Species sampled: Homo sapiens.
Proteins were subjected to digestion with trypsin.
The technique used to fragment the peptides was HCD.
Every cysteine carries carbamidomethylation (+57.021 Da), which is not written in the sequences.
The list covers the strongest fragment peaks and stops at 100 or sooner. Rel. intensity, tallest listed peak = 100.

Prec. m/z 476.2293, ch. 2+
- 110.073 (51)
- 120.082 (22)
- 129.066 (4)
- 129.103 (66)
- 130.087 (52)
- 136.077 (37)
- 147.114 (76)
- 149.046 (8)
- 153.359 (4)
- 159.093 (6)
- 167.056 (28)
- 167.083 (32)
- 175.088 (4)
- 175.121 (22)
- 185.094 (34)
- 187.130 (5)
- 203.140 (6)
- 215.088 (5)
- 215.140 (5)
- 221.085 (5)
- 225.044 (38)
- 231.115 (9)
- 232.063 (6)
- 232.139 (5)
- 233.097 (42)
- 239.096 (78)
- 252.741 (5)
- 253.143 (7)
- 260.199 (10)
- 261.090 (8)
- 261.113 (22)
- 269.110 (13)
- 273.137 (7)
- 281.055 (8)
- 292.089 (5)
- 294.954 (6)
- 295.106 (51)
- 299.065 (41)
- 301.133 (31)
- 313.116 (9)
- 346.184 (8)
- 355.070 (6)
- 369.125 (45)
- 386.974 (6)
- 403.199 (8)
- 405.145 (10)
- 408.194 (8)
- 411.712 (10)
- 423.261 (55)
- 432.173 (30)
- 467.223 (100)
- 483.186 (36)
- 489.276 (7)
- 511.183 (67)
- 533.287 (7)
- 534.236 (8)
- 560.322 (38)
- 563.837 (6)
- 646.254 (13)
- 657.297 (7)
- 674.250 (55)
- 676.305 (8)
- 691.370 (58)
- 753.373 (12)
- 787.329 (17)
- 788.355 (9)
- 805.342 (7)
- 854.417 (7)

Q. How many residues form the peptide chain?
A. Number of residues: 7.

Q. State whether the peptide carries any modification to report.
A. The answer is no.

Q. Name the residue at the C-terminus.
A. K, lysine.

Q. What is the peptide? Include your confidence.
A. EMMHYLK, probability 99%

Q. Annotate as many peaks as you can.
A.
m/z 467.223: precursor-H2O²⁺
m/z 147.114: y1
m/z 511.183: b4-H2O
m/z 129.103: y1-H2O
m/z 691.370: y5
m/z 674.250: b5-H2O
m/z 423.261: y3
m/z 130.087: y1-NH3
m/z 110.073: imm(H)
m/z 233.097: a2
m/z 560.322: y4
m/z 136.077: imm(Y)
m/z 301.133: HY internal
m/z 432.173: MHY internal
m/z 787.329: b6-H2O
m/z 269.110: MH internal
m/z 260.199: y2
m/z 411.712: y6²⁺
m/z 346.184: y5²⁺
m/z 261.090: b2
m/z 403.199: y6-NH3²⁺
m/z 805.342: b6
m/z 273.137: HY-CO internal

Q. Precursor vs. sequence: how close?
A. That is an error of +9.1 ppm, since the calculated m/z is 476.2250.

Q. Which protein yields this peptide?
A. Protein broad-minded (TBC1D32, Q96NH3), residues 109 to 115.